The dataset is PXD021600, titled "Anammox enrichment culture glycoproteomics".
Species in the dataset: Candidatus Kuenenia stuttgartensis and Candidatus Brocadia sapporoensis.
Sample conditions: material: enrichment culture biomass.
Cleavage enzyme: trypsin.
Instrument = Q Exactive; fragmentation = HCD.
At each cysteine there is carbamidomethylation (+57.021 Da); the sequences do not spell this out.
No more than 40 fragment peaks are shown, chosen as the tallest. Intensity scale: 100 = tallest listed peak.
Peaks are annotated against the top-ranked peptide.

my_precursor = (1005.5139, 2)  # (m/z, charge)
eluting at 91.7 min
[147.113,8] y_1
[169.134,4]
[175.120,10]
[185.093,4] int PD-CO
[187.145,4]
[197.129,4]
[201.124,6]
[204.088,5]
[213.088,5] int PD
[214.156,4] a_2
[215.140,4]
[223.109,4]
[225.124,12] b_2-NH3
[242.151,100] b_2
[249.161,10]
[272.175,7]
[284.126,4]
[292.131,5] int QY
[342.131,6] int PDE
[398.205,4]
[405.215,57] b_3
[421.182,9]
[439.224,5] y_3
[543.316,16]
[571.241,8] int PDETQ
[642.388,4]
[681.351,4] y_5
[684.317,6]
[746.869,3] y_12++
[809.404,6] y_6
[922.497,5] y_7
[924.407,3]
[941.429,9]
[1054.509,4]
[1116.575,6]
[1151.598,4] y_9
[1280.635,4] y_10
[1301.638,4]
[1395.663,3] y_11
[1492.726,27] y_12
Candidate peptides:
- IQYIPDETQLQEIYEK 99%
Formula: C91H140N20O31
Calculated monoisotopic mass: 2008.9993 Da
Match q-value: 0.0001
From protein: Putative nitric oxide detoxifying norVW flavorubredoxin (norVW, Q1Q1M6)
Species: Kuenenia stuttgartiensis